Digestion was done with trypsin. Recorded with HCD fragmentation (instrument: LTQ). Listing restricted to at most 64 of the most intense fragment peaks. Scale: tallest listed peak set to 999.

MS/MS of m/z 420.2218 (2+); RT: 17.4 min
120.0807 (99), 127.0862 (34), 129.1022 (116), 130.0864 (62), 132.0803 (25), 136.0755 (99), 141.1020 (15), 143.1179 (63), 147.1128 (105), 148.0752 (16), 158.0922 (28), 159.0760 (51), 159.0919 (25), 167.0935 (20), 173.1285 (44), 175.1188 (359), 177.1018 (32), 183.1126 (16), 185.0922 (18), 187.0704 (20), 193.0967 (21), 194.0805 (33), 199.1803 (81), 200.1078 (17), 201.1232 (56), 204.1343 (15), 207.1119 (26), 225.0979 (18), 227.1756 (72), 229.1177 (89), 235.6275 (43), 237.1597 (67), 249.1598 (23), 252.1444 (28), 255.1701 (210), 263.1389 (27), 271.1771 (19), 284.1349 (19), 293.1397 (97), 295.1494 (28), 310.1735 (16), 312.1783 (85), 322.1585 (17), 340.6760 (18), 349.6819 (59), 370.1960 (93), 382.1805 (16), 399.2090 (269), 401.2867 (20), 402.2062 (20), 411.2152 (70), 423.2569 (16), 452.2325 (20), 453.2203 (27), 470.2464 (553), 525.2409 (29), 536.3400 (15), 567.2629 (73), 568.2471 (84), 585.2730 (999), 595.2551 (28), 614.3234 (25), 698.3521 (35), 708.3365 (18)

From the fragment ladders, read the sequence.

At charge 2+, a precursor m/z of 420.2218 gives a neutral mass of 838.429 Da.

y series | from C-terminus | start H2O + H+ (19.018):
y1 175.1188: +156.1010 = R
y2 312.1783: +137.0595 = H
y3 399.2090: +87.0307 = S
y4 470.2464: +71.0374 = A
y5 585.2730: +115.0266 = D
y6 698.3521: +113.0791 = L/I
Intact peptide (MH+) less the final y ion: 141.08 = L/I with the terminal +27.99

b series read N-terminus first; origin at a proton (1.007):
b ion 255.1701: +254.1628 = a stretch that the mass alone does not identify
b ion 370.1960: +115.0259 = D

Result: [+27.9949]-LLDASHR, 838.430 Da (calculated). The steps do not tell L from I, so the letters chosen there are not shown by the ladders.

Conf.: very likely
Fragment ions:
158.0922,y1-NH3
159.0760,internal-AS
175.1188,y1
187.0704,internal-DA
201.1232,internal-LD-CO
225.0979,internal-SH
227.1756,a2
229.1177,internal-LD
235.6275,y4++
237.1597,b2-H2O
255.1701,b2
284.1349,y5-H2O++
293.1397,y5++
295.1494,y2-NH3
312.1783,y2
340.6760,y6-H2O++
349.6819,y6++
370.1960,b3
382.1805,y3-NH3
399.2090,y3
411.2152,parent-H2O++
452.2325,y4-H2O
453.2203,y4-NH3
470.2464,y4
567.2629,y5-H2O
568.2471,y5-NH3
585.2730,y5
698.3521,y6